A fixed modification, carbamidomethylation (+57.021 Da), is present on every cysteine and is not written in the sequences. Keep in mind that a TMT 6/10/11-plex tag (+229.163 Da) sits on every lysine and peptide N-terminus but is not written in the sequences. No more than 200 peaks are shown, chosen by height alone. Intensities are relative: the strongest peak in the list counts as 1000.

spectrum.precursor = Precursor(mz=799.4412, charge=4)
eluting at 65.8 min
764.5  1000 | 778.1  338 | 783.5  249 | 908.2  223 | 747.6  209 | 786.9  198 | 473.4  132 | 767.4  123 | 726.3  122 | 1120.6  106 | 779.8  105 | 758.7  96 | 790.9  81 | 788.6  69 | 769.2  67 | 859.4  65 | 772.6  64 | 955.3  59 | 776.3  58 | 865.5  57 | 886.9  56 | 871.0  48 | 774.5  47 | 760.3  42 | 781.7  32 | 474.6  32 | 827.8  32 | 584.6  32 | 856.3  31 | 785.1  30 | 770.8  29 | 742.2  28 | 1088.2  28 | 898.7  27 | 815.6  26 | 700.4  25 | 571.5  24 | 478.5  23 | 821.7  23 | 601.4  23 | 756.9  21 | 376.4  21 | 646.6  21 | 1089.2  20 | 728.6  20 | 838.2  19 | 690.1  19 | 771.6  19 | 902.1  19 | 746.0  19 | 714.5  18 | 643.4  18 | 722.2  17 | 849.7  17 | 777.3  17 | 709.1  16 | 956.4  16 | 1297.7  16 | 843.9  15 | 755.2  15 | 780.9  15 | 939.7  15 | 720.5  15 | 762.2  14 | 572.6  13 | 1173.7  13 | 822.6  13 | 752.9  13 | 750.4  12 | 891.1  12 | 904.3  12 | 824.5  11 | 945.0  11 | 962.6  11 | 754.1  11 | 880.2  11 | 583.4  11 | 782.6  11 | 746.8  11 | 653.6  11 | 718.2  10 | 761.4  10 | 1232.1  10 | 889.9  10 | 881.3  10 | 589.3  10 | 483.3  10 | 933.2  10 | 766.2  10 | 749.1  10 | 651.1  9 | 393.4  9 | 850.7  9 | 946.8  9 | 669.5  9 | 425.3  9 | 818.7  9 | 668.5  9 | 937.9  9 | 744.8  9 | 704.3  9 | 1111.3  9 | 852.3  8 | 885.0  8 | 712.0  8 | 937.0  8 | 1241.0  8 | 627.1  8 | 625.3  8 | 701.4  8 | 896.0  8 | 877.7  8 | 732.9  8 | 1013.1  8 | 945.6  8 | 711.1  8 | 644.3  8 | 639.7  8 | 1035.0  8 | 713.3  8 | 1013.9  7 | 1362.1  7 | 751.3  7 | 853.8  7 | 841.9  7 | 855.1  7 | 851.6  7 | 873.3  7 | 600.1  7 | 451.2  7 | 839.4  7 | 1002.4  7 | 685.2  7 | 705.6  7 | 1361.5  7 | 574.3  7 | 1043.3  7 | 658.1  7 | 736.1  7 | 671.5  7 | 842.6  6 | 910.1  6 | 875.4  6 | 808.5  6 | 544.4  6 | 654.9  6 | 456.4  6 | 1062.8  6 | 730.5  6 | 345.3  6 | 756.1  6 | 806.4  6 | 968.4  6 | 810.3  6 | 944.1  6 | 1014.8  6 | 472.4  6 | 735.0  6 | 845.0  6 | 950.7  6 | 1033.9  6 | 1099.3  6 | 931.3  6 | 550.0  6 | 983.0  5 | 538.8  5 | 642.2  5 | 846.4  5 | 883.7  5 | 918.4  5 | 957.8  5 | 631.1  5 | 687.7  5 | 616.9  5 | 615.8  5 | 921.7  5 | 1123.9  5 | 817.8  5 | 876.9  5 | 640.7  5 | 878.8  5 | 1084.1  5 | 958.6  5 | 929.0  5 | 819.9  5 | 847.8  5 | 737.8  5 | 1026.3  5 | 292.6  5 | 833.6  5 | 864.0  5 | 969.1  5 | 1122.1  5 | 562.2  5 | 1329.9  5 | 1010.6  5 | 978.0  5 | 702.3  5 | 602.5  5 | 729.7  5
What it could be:
* M[Oxidation]KDVYEKNPQMGDPGSLQPK, 90%
* MKDVYEKNPQM[Oxidation]GDPGSLQPK, 10%
PTMs: oxidation on M1; Calculated mass: 3193.7287 Da; Precursor error: +2.2 ppm; Protein match: Formin-binding protein 1-like (FNBP1L, Q5T0N5); Organism: Homo sapiens; Precursor neutral mass: 3193.736 Da; Residues the ladder does not order: M1-D13, G15-L17
Annotated peaks, taking the likeliest candidate:
- 376.4: y1
- 473.4: y2
- 478.5: y7 2+
- 601.4: y3
- 602.5: y3 M+1
- 747.6: b13 3+
- 779.8: b14 3+
- 783.5: y5-H2O
- 908.2: b18 3+
- 1120.6: b13 2+

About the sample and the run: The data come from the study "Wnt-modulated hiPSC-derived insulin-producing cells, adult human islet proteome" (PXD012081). Source organism: Homo sapiens. Sample conditions: run type: fraction series; material: hiPSC-derived pancreatic endocrine cells and adult pancreatic islets (mixed in TMT pool); extract: basic pH reversed-phase peptide fraction. Proteins were cut into peptides with trypsin. Spectra were acquired by CID fragmentation; the instrument was Orbitrap Fusion. MS2 resolution: low (0.5 m/z tolerance).